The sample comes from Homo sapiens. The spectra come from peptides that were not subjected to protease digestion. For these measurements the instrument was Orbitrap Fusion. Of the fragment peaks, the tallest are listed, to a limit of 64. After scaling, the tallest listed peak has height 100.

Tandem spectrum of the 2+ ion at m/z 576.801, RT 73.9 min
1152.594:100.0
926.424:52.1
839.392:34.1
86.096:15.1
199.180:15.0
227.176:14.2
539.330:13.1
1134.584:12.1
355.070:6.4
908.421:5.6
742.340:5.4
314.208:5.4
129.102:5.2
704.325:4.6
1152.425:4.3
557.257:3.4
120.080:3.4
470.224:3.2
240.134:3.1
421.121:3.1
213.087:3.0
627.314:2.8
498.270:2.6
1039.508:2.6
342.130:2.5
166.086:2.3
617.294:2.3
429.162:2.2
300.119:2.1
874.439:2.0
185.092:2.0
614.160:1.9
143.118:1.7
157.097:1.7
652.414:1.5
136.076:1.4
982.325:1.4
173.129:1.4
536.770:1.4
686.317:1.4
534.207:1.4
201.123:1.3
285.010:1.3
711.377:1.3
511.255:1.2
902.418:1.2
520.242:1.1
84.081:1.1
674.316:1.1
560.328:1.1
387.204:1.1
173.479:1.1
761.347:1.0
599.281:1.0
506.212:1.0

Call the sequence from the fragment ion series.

The precursor has m/z 576.801 and charge 2+, which gives a neutral mass of 1151.587 Da.

y series (read from the C-terminus; start 19.018, water plus a proton):
y1 166.086: +147.068 = F
y ion 498.270: +332.184 = an unread stretch
y ion 627.314: +129.044 = E
y ion 742.340: +115.026 = D
y ion 839.392: +97.052 = P
y ion 926.424: +87.032 = S
y ion 1039.508: +113.084 = L/I
Remaining mass between the last y ion and MH+: 113.09 = L/I

b ladder from the N-terminus, baseline proton = 1.007:
b2 227.176: +226.169 = a gap consistent with L/I + L/I
b3 314.208: +87.032 = S

Together the steps give LLSPDE{332.184}F, with each open stretch written as its mass. Any L could be I.

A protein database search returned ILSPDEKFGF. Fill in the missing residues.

- KFG: calculated 332.185, observed 332.184
The peptide's calculated mass is 1151.586 Da.

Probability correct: 0.99
Assignments: 166.086 -> y1; 498.270 -> y4; 627.314 -> y5; 742.340 -> y6; 839.392 -> y7; 926.424 -> y8; 1039.508 -> y9; 227.176 -> b2; 314.208 -> b3; 908.421 -> y8-H2O; 511.255 -> y9-H2O++; 199.180 -> a2; 1152.594 -> precursor; 157.097 -> internal-SP-CO; 173.129 -> internal-LS-CO; 185.092 -> internal-SP; 201.123 -> internal-LS; 213.087 -> internal-PD; 300.119 -> internal-SPD; 342.130 -> internal-PDE; 429.162 -> internal-SPDE; 470.224 -> internal-PDEK; 520.242 -> internal-DEKF; 617.294 -> internal-PDEKF; 674.316 -> internal-PDEKFG; 84.081 -> Imm-K-NH3; 86.096 -> Imm-L/I; 120.080 -> Imm-F